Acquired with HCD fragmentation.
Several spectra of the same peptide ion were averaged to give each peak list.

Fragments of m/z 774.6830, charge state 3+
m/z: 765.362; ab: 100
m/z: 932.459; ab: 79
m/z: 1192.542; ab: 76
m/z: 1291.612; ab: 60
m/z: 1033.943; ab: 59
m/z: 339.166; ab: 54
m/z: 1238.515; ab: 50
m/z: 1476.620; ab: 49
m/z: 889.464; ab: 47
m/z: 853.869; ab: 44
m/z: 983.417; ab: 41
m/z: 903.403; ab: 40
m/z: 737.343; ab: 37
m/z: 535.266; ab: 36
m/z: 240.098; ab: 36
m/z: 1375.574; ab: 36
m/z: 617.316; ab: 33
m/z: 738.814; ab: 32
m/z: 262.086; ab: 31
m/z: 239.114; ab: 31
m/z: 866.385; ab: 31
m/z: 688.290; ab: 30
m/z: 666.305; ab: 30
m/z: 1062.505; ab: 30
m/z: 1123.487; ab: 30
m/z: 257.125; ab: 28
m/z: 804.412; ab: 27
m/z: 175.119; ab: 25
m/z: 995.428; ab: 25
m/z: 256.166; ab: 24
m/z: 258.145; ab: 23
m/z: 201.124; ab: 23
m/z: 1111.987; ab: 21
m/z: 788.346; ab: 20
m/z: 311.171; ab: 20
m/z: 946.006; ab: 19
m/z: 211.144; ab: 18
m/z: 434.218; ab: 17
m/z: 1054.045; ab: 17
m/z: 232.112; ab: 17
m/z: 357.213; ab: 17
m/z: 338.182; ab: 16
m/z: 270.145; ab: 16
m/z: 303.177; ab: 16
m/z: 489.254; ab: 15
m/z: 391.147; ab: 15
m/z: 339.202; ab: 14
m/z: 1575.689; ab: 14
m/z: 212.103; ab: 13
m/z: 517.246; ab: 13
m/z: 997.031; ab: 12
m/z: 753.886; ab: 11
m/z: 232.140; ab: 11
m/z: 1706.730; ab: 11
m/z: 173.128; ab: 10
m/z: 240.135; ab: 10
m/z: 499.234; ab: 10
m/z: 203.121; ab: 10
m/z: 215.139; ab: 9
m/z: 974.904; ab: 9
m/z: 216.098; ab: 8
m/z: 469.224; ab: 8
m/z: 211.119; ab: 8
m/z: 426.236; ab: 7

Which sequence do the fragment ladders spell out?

The precursor has m/z 774.6830 and charge 3+, which gives a neutral mass of 2321.027 Da.

y ladder, read from the C-terminal end, beginning with water plus a proton (19.018):
y1 175.119: +156.101 = R
y2 232.140: +57.021 = G
y3 303.177: +71.037 = A
y4 434.218: +131.041 = M
y5 535.266: +101.048 = T
y6 666.305: +131.039 = M
y7 737.343: +71.038 = A
y8 866.385: +129.042 = E
y9 995.428: +129.043 = E
y10 1123.487: +128.059 = Q
y11 1238.515: +115.028 = D
y12 1375.574: +137.059 = H
y13 1476.620: +101.046 = T
y14 1575.689: +99.069 = V
y15 1706.730: +131.041 = M
Final y -> MH+: 615.30 = an unassigned stretch

b ladder, starting at 1.007 for a proton, read from the N-terminus:
b? 256.166: +255.159 = a gap consistent with R + V
b? 357.213: +101.047 = T
b? 517.246: +160.033 = a gap consistent with C + G

Joining the ladders at b 517.246 and y 1706.730: 99.07 = V

Sequence with mass gaps: <255.159>T<160.033>VMVTHDQEEAMTMAGR.

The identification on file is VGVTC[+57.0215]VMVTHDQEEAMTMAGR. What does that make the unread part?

- VGV: calculated 255.158, observed 255.159
- C[+57.0215]: calculated 160.031, observed 160.033
Its calculated mass is 2321.027 Da, and the precursor gives 2321.027.

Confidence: 99%
Assignments:
- y1+ +R, 175.119
- y2+ +G, 232.140
- y3+ +A, 303.177
- y4+ +M, 434.218
- y5+ +T, 535.266
- y6+ +M, 666.305
- y7+ +A, 737.343
- y8+ +E, 866.385
- y9+ +E, 995.428
- y10+ +Q, 1123.487
- y11+ +D, 1238.515
- y12+ +H, 1375.574
- y12++, 688.290
- y13+ +T, 1476.620
- y13++, 738.814
- y14+ +V, 1575.689
- y14++, 788.346
- y15+ +M, 1706.730
- y15++, 853.869
- y16++ +V, 903.403
- y17++ +C[+57.0215], 983.417
- y18++ +T, 1033.943
- y20++ +GV, 1111.987
- b3+ +VGV, 256.166
- b4+ +T, 357.213
- b5+ +C[+57.0215], 517.246
- y17-NH3++, 974.904
- b4-H2O+, 339.202
- b5-H2O+, 499.234
- a5+, 489.254
- int. VT-CO, 173.128
- int. VT, 201.124
- int. TH-CO, 211.119
- int. TH, 239.114
- int. GVT-H2O, 240.135
- int. GVT, 258.145
- int. TC[+57.0215], 262.086
- int. VTH, 338.182
- int. C[+57.0215]VM, 391.147
- int. MVTH, 469.224